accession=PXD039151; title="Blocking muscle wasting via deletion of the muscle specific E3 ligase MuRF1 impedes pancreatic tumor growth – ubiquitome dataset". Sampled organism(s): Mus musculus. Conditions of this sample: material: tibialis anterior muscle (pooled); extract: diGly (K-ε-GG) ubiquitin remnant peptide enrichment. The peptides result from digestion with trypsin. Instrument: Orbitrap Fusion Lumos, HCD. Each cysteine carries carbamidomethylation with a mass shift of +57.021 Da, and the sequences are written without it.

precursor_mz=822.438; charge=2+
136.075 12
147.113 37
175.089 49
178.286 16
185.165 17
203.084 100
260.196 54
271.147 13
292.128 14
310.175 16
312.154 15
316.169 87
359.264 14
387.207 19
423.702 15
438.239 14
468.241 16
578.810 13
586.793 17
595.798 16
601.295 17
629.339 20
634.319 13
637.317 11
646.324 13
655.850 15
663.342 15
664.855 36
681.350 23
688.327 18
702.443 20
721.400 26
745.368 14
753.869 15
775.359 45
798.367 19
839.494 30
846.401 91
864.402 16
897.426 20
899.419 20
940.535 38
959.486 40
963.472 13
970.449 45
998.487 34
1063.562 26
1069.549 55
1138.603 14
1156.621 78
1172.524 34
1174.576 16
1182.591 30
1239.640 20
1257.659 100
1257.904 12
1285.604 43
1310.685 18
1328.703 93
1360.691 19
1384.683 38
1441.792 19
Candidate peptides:
* AMIATSETHTELVIK (prob. 99%)
Modified residues: none | Formula: C71H122N18O24S | Cleavages seen: 11 of 14 | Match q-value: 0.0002 | Protein match: Titin (Ttn, A2ASS6) | Neutral mass: 1642.861 Da
Marked peaks: 1257.659 -> y11+, 203.084 -> b2+, 1328.703 -> y12+, 316.169 -> b3+, 1156.621 -> y10+, 260.196 -> y2+, 175.089 -> a2+, 1285.604 -> b12+, 940.535 -> y8+, 1384.683 -> b13+, 147.113 -> y1+, 664.855 -> y12++, 1172.524 -> b11+, 839.494 -> y7+, 721.400 -> y13++, 702.443 -> y6+, 1239.640 -> y11-H2O+, 629.339 -> y11++, 1441.792 -> y13+, 387.207 -> b4+, 1310.685 -> y12-H2O+, 655.850 -> y12-H2O++, 1138.603 -> y10-H2O+, 359.264 -> y3+, 578.810 -> y10++